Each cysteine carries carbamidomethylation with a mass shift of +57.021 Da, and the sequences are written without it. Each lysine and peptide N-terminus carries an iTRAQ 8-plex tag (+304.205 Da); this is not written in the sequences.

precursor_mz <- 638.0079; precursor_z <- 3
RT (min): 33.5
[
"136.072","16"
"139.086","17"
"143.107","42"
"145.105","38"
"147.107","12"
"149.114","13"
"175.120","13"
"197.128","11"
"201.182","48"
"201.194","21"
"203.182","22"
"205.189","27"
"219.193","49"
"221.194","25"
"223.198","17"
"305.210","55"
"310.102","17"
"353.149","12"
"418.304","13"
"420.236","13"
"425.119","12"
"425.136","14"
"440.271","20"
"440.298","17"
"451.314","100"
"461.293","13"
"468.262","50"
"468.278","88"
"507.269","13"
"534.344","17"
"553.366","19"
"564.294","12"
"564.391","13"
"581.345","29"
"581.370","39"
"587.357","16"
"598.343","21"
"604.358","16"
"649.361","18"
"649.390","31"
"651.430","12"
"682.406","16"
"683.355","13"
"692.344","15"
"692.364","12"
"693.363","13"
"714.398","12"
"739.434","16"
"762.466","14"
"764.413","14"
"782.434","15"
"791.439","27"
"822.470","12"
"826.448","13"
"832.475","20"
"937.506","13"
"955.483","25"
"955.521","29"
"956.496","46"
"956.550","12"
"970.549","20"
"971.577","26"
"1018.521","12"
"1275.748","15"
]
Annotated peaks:
y(1) 451.314
b(1) 468.278
a(2) 553.366
b(2) 581.370
y(2) 598.343
y(3)-CH4SO 649.390
b(3) 682.406
b(4) 739.434
y(4)-CH4SO 762.466
b(5)-H2O 822.470
b(6)-H2O 937.506
b(6) 955.521
ID: YITGTDMLDM(+15.99)K
ID confidence: 0.50
Other contenders: YITGTDM(+15.99)LDMK (confidence 0.40)
The fragments leave the site open.
Source protein: GOLD domain-containing protein (TMED5, A0ABI7XS78)
Residues: 142-152
Protein's organism: Felis catus
Neutral mass: 1911.002 Da

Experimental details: The sample originates from Felis catus. Digestion of the proteins employed trypsin. Recorded on TripleTOF 5600.